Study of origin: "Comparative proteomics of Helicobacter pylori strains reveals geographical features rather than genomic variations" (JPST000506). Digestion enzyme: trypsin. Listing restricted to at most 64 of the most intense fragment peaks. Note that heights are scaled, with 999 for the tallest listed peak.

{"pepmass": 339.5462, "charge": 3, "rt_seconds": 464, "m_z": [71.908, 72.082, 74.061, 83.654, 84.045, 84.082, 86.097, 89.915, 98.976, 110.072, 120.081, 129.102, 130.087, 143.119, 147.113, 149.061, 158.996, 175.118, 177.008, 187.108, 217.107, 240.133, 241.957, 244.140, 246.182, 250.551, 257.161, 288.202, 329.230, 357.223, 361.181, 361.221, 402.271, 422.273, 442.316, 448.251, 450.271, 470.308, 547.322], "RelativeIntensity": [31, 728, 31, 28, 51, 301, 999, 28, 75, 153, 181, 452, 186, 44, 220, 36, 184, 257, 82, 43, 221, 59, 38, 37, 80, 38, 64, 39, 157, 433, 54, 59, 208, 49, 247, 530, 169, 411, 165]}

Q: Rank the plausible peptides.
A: RSLIVSSVR - almost certain, 99%

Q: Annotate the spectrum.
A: 86.10: imm(L/I), 72.08: imm(V), 448.25: y4, 357.22: b3, 470.31: b4, 175.12: y1, 442.32: a4, 547.32: y5, 329.23: a3, 257.16: y2-NH3, 361.22: y3, 187.11: internal VS, 244.14: b2

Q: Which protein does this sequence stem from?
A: Lysine--tRNA ligase (lysS, P56126, Helicobacter pylori), residues 176 to 184.